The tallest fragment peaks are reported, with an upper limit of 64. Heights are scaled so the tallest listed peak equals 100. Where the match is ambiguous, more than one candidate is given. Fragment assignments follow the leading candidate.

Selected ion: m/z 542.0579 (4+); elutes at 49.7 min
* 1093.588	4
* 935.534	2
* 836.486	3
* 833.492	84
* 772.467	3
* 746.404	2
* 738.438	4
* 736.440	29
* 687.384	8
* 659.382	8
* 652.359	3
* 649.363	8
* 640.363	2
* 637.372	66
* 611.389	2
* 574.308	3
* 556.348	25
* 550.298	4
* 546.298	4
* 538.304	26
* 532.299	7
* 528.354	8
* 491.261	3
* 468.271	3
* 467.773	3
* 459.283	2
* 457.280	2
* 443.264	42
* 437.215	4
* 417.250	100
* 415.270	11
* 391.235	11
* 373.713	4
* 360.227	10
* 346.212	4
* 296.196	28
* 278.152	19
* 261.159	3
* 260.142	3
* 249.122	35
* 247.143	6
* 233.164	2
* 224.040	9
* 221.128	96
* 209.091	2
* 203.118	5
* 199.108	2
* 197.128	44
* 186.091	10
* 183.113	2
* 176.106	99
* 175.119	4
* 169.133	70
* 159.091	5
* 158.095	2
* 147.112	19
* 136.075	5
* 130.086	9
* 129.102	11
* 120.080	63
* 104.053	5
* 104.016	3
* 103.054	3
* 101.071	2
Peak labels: y1 +R at 175.119 | y4 +NEK at 546.298 | y5 +L at 659.382 | y6 +L at 772.467 | y7 +Y at 935.534 | y7^2+ at 468.271 | y9 +AS at 1093.588 | b4 at 437.215 | b5 +I at 550.298 | b6 +V at 649.363 | b7^2+ +P at 373.713 | y11-17^2+ at 652.359 | Imm-Q at 101.071 | Imm-Y at 136.075
Putative peptide: EVHAIVPVQVASYLLNEKR, probability 90%
Explained intensity: 5% | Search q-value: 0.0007 | Neutral mass: 2164.202 Da
Likely also present: FTPVVFIMK/2 at m/z 541.31, with y1 at 147.112 | b2 at 249.122 | y2 at 278.152 | y3 at 391.235 | y4 at 538.304 | y5 at 637.372 | y6 at 736.440 | y7 at 833.492

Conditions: Proteolysis: trypsin. Instrument | Q Exactive HF.